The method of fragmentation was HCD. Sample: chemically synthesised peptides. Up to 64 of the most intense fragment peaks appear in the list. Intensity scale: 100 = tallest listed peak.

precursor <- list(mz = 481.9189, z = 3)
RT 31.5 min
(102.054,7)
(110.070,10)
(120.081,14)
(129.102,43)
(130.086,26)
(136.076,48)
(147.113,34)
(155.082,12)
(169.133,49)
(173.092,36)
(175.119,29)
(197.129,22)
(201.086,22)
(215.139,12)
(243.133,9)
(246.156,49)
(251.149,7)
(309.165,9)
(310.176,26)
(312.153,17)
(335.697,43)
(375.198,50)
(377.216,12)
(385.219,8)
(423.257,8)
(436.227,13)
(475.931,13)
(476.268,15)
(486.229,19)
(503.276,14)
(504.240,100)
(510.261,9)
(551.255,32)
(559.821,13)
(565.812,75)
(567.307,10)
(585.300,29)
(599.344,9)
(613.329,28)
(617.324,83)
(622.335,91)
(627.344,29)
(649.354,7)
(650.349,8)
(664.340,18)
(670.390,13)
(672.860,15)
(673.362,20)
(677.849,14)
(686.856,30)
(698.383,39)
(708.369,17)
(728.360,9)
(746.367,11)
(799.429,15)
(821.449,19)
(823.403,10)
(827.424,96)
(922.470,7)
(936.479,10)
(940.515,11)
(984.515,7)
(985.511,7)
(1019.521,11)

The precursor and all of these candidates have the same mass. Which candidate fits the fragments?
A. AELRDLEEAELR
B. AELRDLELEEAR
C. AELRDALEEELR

Final answer: B, AELRDLELEEAR. Number of matched b and y ions: 10 for A, 14 for B and 6 for C.

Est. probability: 99%
Peak identities: imm. E at 102.054 | a2 at 173.092 | y1 at 175.119 | b2 at 201.086 | int(EL-CO) at 215.139 | int(EL) at 243.133 | y2 at 246.156 | y5++ at 309.165 | y3 at 375.198 | int(LRD) at 385.219 | y4-H2O at 486.229 | y4 at 504.240 | b5 at 585.300 | y10-H2O++ at 613.329 | y5 at 617.324 | y10++ at 622.335 | a6 at 670.390 | y11-H2O++ at 677.849 | y11++ at 686.856 | b6 at 698.383 | y6-H2O at 728.360 | y6 at 746.367 | a7 at 799.429 | b7 at 827.424 | b8 at 940.515
Likely interfering peptide: PVDPERVPELYK/3 at m/z 481.26, with y1 at 147.113 | b2 at 197.129 | y2 at 310.176 | b3 at 312.153 | y3 at 423.257 | y5 at 649.354 | b9 at 1019.521